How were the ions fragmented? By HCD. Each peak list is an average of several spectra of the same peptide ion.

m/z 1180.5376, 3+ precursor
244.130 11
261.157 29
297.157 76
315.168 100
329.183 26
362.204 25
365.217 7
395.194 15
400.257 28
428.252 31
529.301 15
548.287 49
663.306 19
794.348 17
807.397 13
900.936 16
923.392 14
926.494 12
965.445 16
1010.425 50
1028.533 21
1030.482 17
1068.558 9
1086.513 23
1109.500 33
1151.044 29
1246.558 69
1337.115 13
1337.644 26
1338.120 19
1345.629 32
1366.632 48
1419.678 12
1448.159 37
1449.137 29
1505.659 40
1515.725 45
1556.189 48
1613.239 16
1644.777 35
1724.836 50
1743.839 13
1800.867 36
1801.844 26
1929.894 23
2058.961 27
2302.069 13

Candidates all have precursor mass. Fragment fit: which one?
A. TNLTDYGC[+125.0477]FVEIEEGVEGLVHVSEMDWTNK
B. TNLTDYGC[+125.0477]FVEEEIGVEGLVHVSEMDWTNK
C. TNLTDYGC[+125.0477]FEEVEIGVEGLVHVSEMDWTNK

A

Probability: 99%
Annotation: 244.130 -> y2-NH3, 261.157 -> y2, 329.183 -> b3, 362.204 -> y3, 548.287 -> y4, 663.306 -> y5, 794.348 -> y6, 900.936 -> y16^2+, 923.392 -> y7, 965.445 -> y17^2+, 1010.425 -> y8, 1086.513 -> y19^2+, 1109.500 -> y9, 1151.044 -> y20^2+, 1246.558 -> y10, 1345.629 -> y11, 1515.725 -> y13, 1644.777 -> y14, 1743.839 -> y15, 1800.867 -> y16, 1801.844 -> y16 iso1, 1929.894 -> y17, 2058.961 -> y18